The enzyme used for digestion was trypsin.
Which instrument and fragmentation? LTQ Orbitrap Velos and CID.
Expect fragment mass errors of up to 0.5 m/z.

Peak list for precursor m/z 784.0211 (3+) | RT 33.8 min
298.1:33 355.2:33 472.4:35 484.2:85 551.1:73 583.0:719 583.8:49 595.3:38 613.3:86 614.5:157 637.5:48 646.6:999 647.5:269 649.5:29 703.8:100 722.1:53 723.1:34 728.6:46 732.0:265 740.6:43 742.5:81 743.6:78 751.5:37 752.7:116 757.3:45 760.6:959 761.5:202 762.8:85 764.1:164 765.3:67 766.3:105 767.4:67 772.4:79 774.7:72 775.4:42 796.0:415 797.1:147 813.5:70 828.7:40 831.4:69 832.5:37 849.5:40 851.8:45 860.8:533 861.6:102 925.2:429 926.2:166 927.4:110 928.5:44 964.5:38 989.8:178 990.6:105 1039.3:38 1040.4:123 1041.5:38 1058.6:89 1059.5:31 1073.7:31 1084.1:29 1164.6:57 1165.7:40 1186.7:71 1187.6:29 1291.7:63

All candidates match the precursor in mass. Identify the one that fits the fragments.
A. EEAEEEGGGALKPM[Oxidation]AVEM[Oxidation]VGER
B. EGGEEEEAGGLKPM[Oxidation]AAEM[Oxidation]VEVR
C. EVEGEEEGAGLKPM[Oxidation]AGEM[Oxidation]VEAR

Which one? B, EGGEEEEAGGLKPM[Oxidation]AAEM[Oxidation]VEVR. Count the b and y ions that match: 6 for A, 18 for B and 3 for C.

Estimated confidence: high
Peaks accounted for: 649.5 = y5; 849.5 = y7; 1164.6 = y10; 583.0 = y10++; 646.6 = y11++; 703.8 = y12++; 732.0 = y13++; 760.6 = y14++; 796.0 = y15++; 860.8 = y16++; 989.8 = y18++; 1058.6 = b11; 1186.7 = b12; 355.2 = b4-H2O; 613.3 = b6-H2O; 1040.4 = b11-H2O; 742.5 = b15-H2O++; 484.2 = b5-H2O or y4-H2O; 925.2 = y17++ or b18++; 1041.5 = b11-H2O M+1; 1059.5 = b11 M+1; 1165.7 = y10 M+1; 1187.6 = b12 M+1